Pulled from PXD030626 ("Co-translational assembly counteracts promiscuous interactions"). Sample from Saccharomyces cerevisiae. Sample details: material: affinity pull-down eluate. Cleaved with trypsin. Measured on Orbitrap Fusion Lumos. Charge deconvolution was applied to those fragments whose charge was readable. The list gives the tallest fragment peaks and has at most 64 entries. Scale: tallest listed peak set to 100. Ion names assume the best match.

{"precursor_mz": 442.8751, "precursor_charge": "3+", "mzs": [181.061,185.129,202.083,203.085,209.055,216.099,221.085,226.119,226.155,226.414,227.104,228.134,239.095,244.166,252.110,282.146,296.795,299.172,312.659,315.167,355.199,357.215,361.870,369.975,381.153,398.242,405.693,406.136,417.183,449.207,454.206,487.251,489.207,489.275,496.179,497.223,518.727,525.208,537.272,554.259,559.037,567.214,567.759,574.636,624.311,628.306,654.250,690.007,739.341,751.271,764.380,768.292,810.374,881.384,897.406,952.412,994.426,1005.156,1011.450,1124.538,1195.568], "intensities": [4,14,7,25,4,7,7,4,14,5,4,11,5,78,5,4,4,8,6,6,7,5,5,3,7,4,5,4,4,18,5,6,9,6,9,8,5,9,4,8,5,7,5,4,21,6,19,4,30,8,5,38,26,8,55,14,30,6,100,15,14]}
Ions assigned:
y9	1011.450
y2	244.166
y8	897.406
y6	739.341
y9-NH3	994.426
y7	810.374
b2	203.085
y5	624.311
y8^2+	449.207
y10	1124.538
y11	1195.568
y2-H2O	226.155
int AI	185.129
int IN	228.134
int DHNE	496.179
y10-NH3^2+	554.259
y9-H2O^2+	497.223
int AIN	299.172
y3-H2O	355.199
int NS	202.083
int HNE	381.153
y5^2+	312.659
y4	487.251
int INS	315.167
y7^2+	405.693
int HN	252.110
int EP	227.104
Candidates:
  MAINSADHNEPK	high, 99%
Modified residues: none
Chemical formula: C54H87N17O20S
Monoisotopic mass: 1325.6034 Da
Mass error: +0.1 ppm
Source protein: ATP-dependent 6-phosphofructokinase subunit beta (PFK2, P16862)
Observed mass: 1325.603 Da
Specificity: one end was not made by the enzyme
Order not shown by the fragments: N9-E10, P11-K12